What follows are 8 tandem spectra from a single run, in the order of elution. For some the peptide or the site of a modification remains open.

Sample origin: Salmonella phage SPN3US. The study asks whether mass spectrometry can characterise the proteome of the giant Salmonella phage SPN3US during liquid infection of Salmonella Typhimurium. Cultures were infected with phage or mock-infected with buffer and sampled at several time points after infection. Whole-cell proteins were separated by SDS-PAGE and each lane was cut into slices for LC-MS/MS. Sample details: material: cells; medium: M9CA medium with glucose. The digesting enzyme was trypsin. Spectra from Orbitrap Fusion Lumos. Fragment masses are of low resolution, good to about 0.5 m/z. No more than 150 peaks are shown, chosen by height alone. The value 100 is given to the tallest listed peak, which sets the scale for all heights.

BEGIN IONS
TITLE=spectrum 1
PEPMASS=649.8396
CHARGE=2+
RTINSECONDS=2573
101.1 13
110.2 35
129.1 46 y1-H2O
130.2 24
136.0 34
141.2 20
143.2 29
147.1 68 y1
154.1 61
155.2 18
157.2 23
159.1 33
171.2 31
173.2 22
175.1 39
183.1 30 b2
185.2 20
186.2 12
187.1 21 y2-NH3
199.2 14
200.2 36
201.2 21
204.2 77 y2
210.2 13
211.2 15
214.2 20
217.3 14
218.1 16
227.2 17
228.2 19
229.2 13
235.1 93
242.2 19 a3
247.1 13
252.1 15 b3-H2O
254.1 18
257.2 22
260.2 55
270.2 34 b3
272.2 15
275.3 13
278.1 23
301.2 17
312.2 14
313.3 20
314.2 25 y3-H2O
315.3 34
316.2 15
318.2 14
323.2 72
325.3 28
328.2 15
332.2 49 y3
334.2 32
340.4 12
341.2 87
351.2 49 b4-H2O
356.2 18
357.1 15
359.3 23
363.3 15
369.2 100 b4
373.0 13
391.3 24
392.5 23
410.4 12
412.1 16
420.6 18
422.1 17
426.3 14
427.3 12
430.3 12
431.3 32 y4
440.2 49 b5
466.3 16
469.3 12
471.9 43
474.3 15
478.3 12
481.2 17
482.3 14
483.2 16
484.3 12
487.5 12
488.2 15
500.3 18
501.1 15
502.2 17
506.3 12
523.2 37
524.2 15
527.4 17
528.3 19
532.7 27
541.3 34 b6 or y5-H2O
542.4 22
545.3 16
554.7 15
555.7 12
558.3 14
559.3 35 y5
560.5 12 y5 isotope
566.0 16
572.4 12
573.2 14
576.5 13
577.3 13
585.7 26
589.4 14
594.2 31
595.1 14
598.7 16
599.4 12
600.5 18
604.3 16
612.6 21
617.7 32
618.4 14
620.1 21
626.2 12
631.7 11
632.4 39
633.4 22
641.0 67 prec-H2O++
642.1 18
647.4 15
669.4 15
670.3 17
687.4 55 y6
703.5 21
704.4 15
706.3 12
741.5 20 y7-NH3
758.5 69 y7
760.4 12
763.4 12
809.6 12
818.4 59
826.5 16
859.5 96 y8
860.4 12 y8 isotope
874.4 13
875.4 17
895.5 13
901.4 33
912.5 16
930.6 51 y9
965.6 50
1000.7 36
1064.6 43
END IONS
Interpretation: [Glu->pyro-Glu]-EASVATAQQVQGK
P(correct): 70%

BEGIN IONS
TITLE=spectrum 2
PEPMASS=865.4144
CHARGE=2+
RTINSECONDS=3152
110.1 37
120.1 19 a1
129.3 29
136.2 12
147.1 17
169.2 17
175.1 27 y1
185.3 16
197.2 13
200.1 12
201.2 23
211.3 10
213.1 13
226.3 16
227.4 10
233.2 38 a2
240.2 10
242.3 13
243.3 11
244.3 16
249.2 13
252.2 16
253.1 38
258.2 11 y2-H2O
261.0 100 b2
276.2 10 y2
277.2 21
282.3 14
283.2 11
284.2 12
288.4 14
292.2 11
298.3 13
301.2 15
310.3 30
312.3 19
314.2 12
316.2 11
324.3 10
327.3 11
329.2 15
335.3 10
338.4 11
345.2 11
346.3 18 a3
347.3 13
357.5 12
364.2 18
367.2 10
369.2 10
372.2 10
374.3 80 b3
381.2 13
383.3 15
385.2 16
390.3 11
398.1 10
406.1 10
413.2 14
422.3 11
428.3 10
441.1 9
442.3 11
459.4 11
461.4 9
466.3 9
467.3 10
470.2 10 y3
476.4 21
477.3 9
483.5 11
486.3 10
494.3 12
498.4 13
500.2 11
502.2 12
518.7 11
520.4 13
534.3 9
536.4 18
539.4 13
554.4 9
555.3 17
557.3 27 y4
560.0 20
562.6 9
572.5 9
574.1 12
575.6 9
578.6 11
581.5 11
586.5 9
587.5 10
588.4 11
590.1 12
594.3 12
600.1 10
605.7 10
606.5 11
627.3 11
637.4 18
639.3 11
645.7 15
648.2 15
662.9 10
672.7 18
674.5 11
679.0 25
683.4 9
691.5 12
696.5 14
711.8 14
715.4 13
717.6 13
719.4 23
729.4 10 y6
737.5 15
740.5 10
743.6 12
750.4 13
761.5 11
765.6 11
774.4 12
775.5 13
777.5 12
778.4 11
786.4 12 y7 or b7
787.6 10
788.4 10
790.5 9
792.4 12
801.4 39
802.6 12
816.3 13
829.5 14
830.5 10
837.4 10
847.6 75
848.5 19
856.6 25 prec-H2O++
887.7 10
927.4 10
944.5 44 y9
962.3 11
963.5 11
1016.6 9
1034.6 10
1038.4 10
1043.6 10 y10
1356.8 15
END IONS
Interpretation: M[Oxidation]LLPDTVGTGGDSH[Carbamidomethyl]TR
P(correct): 15%
Next best: M[Oxidation]LLPDTVGTGGD[Carbamidomethyl]SHTR (prob. 10%)

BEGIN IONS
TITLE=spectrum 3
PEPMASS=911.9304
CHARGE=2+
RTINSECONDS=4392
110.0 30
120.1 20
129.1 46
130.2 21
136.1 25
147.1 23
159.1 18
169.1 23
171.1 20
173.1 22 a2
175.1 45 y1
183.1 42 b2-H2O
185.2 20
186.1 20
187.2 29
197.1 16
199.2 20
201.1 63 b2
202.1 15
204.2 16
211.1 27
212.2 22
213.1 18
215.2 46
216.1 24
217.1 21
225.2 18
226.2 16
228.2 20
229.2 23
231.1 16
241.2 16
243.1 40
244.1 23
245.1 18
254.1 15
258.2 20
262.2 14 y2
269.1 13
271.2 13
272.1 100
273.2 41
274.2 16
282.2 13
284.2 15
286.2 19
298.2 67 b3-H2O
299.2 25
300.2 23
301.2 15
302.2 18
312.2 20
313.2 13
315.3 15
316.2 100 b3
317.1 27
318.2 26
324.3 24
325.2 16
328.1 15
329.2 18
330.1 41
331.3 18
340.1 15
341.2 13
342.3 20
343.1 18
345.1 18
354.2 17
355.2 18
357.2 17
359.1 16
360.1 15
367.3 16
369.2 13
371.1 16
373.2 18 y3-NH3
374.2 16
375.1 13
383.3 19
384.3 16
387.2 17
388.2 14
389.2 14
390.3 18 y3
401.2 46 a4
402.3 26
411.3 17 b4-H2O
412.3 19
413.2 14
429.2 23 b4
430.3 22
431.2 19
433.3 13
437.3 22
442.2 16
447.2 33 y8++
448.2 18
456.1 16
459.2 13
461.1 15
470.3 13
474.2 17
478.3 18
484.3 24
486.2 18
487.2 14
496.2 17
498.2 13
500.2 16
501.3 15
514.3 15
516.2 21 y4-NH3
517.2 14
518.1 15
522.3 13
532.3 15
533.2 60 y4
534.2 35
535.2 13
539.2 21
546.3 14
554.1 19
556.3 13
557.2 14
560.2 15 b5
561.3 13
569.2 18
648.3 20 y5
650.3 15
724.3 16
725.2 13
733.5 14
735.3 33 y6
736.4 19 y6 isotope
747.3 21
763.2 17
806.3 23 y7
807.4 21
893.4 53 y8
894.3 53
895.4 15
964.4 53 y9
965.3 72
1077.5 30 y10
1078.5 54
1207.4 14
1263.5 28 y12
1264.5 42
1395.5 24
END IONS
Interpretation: VTDIMGEIASASDE[Methyl]QSR
P(correct): 90%
Modified residues: methylation on E14; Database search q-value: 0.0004

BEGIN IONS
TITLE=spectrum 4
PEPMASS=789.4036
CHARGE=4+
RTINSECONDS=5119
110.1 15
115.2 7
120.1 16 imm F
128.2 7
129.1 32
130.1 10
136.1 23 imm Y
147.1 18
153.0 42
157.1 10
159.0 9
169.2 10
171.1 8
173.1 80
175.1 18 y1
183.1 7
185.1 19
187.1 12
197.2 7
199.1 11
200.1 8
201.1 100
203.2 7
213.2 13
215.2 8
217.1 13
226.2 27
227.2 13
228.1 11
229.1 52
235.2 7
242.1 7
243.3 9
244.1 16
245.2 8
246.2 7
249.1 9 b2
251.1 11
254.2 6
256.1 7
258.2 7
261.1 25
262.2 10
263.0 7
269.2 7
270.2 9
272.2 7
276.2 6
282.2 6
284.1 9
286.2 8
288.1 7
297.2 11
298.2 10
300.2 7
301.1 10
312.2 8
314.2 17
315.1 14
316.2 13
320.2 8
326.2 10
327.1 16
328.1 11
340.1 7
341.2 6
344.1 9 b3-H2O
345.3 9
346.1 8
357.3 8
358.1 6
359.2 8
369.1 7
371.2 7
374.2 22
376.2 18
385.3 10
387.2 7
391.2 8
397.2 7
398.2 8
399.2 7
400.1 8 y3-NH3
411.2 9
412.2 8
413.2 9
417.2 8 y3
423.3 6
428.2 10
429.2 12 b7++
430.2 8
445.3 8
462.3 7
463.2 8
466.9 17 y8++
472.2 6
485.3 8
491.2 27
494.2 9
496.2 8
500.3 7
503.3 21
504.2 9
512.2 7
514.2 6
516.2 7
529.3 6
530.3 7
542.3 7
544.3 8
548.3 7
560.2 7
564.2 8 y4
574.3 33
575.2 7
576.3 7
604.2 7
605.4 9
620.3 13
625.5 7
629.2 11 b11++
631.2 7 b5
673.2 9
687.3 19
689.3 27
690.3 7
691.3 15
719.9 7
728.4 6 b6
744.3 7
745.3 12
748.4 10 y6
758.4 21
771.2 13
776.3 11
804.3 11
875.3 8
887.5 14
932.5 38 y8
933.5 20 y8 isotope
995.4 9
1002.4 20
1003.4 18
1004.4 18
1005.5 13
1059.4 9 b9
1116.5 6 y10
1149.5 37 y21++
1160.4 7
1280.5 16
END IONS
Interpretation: M[Oxidation]TLLRPESDTPQ[Deamidated]AMLSYSLAPSALFNKR
P(correct): 85%
Modified residues: oxidation on M1 and deamidation on Q12

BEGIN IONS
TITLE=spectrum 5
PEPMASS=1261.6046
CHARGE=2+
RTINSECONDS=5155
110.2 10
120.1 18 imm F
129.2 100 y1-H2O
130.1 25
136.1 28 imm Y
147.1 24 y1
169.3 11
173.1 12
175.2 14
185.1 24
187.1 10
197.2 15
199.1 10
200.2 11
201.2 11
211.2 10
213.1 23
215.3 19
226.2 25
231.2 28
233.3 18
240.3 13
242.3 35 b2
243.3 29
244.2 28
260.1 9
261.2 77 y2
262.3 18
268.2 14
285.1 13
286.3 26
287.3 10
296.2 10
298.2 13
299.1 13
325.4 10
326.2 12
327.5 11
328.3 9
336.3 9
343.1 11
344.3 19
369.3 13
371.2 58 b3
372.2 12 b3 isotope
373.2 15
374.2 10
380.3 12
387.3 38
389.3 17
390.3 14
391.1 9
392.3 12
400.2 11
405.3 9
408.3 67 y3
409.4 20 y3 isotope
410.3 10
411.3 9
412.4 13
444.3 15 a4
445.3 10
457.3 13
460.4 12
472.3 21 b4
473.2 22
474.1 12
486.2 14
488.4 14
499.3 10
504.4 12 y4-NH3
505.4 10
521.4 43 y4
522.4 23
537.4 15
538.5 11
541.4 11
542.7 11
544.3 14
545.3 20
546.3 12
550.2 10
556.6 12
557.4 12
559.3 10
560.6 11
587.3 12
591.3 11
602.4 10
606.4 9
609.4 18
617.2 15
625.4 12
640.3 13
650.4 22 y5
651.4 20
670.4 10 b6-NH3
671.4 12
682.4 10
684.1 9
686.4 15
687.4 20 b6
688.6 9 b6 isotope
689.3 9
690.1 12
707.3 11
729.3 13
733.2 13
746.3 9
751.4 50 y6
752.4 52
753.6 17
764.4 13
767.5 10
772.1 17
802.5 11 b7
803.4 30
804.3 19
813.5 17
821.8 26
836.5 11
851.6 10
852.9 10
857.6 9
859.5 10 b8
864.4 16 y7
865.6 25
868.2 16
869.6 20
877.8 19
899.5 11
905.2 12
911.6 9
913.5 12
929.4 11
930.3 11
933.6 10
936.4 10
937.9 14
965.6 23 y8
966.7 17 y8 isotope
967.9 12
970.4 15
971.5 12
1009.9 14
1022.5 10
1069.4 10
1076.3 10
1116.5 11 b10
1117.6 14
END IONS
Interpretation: LKETTNN[Deamidated]GQEDYYTITELFNK
P(correct): 65%
Next best: LKETTNNGQ[Deamidated]EDYYTITELFNK (prob. 15%); LKETTN[Deamidated]NGQEDYYTITELFNK (prob. 10%)

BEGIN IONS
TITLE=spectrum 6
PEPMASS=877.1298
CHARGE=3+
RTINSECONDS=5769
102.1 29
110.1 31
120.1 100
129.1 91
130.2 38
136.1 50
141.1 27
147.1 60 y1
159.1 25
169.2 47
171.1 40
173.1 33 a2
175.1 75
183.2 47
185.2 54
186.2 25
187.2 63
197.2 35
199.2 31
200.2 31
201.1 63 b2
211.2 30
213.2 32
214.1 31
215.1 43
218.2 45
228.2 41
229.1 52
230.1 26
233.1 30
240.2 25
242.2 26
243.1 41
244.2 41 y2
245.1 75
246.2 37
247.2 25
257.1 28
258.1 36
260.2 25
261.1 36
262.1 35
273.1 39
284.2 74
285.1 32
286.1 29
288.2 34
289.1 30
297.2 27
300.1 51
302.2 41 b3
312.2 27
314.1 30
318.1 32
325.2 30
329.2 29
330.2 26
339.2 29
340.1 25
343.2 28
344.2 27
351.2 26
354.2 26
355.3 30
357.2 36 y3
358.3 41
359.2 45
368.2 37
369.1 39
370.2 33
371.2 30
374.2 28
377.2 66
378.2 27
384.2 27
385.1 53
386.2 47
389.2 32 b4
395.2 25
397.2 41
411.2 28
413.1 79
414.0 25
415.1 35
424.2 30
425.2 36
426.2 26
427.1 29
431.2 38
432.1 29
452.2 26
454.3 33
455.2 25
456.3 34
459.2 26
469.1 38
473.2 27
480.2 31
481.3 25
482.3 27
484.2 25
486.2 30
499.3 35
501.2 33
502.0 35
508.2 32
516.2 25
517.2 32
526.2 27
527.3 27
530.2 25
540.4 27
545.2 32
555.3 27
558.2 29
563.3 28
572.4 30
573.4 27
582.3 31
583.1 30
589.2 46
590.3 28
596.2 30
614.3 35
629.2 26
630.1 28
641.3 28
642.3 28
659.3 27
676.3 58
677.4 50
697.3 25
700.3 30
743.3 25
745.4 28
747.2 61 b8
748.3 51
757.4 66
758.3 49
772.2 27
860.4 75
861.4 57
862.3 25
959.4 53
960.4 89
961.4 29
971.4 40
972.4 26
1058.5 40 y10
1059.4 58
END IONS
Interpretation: SITSEGGDPALC[Carbamidomethyl]QAALMAAKTAKIPK
P(correct): 90%
Modified residues: carbamidomethylation on C12

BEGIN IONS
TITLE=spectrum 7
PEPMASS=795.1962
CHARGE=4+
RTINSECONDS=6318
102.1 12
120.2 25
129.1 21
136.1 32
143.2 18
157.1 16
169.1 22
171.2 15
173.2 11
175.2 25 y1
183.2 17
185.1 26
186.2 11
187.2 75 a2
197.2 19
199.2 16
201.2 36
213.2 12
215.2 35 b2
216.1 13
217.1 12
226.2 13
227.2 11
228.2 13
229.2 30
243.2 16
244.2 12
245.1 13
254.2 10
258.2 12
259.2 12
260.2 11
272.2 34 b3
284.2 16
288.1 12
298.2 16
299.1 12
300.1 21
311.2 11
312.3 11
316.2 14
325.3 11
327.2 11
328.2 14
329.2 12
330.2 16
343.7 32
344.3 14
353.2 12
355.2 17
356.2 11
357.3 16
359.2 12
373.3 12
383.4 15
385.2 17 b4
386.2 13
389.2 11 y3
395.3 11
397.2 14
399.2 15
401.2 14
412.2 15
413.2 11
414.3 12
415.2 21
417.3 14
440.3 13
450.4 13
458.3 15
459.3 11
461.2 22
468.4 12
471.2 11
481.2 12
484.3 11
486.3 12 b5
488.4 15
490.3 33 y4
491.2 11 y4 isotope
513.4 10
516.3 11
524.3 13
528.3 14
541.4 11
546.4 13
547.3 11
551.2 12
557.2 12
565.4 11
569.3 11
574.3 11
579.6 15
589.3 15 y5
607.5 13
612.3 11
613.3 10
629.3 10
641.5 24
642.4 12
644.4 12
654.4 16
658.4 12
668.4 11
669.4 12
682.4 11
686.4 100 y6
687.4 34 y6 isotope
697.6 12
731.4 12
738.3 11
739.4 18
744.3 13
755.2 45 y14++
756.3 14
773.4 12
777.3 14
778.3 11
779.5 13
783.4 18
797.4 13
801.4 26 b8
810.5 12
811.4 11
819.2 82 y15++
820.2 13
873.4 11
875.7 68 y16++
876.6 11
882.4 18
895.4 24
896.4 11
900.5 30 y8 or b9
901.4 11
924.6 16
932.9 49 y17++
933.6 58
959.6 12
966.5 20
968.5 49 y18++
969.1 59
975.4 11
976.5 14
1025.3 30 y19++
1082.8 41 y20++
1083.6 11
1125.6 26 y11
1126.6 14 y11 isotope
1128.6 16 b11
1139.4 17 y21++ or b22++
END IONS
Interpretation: TLGLTGEEVIDIADLQNLRPGATIPVTLTR selected as M+1
P(correct): 98%
Modified residues: none; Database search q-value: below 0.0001

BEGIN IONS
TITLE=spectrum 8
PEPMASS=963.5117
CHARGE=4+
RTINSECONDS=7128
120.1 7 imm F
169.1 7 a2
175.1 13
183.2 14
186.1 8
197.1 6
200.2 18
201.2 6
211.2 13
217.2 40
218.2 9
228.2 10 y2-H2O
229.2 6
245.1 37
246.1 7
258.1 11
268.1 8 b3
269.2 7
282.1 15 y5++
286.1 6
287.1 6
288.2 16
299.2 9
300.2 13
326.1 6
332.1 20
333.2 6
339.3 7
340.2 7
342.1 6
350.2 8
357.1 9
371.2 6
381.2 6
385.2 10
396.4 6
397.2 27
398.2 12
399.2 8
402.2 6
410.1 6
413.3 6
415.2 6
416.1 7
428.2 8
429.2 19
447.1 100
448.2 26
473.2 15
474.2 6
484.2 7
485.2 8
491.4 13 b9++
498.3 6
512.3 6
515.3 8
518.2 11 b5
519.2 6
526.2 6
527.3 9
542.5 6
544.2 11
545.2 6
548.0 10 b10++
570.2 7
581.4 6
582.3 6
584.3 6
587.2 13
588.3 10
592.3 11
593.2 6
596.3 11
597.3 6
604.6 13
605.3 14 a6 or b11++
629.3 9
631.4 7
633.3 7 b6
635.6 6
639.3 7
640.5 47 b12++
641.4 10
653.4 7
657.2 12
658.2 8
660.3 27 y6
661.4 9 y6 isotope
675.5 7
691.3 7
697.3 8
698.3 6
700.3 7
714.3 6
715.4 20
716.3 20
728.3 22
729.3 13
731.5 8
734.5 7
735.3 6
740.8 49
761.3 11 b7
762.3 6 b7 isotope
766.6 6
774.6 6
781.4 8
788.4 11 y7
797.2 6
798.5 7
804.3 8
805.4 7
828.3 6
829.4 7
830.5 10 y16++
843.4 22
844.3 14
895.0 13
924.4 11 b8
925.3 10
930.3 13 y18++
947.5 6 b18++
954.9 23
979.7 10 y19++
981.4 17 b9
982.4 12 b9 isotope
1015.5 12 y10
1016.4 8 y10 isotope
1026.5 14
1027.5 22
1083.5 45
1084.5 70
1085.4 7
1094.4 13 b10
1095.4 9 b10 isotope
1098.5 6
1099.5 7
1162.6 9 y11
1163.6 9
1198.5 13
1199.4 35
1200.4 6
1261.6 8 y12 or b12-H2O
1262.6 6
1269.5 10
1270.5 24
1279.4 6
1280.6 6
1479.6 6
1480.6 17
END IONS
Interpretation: [Delta:H(2)C(2)]-VAALHDQYGINAAQSAQEVAQVADIVFGAVKPGIM[Oxidation]VK
P(correct): 85%
Modified residues: an acetaldehyde adduct on the N-terminus and oxidation on M35; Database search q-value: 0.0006